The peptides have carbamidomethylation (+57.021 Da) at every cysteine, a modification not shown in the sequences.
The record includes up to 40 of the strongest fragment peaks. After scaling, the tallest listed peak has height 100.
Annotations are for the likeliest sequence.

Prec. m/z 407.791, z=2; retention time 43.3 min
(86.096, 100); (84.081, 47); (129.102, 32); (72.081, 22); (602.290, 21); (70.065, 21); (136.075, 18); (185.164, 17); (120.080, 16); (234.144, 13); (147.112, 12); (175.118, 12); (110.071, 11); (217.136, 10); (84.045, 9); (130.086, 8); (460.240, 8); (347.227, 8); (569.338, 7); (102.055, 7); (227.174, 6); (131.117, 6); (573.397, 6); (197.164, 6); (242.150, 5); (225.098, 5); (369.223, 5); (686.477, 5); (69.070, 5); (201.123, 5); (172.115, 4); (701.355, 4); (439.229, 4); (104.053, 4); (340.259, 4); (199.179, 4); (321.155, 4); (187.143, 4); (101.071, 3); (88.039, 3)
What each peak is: immonium K-NH3 84.081 | immonium L/I 86.096 | y1-H2O 129.102 | y1-NH3 130.086 | y1 147.112 | y2 234.144 | int(LLI) 340.259 | y3 347.227 | y5 573.397 | y6 686.477
Likeliest peptide: KLLILSK
Est. probability: 0.95
Elemental formula: C39H75N9O9; Calculated mass: 813.5688 Da; Share of listed intensity explained: 48%; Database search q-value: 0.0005; Residues whose order the peaks leave open: none

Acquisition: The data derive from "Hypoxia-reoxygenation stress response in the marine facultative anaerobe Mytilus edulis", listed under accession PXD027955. The sample analysed here came from Mytilus edulis. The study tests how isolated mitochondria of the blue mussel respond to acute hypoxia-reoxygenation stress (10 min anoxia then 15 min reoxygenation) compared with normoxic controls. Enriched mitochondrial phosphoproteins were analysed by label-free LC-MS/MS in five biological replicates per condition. Sample conditions: material: digestive gland mitochondria; extract: phosphoprotein enrichment; treatment: hypoxia-reoxygenation (10 min anoxia, 15 min reoxygenation). Digestion protease: trypsin. Measurements were performed with Q Exactive as the instrument.